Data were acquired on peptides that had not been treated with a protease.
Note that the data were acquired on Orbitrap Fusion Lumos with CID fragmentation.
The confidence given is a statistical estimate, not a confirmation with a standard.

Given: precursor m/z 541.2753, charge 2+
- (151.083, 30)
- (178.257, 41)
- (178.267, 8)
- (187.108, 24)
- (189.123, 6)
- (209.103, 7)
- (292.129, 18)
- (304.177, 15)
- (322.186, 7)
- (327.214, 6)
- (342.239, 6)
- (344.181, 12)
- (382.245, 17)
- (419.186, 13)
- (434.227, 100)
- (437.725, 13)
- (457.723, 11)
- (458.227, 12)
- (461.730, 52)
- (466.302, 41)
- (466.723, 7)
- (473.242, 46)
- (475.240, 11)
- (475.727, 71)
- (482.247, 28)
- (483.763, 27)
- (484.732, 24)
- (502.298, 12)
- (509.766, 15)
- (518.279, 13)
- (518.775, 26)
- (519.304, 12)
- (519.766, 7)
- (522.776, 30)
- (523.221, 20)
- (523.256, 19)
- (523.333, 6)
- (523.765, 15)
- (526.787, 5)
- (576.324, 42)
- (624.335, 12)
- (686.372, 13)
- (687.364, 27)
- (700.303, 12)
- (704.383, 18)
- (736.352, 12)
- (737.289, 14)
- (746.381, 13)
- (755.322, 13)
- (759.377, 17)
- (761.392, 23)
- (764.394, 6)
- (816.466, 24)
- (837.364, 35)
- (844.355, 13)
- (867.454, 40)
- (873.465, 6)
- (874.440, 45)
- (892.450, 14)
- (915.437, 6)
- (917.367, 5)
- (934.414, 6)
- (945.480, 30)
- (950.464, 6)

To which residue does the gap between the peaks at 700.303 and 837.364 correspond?
It works out to 137.061, which fits histidine (H) (residue mass 137.059).

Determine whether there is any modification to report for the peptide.
No, nothing to report.

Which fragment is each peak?
382.245	y3
519.304	y4
576.324	y5
704.383	y6
867.454	y7
434.227	y7²⁺
483.763	y8²⁺
700.303	b6
837.364	b7
419.186	b7²⁺
475.727	b8²⁺
687.364	y6-NH3
344.181	y6-NH3²⁺
466.723	b8-H2O²⁺
187.108	a2

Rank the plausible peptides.
DVYQGHHLL
Match confidence: 0.99
Next best: none close

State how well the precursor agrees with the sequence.
Taking 541.2749 as the calculated m/z, the error equals +0.7 ppm.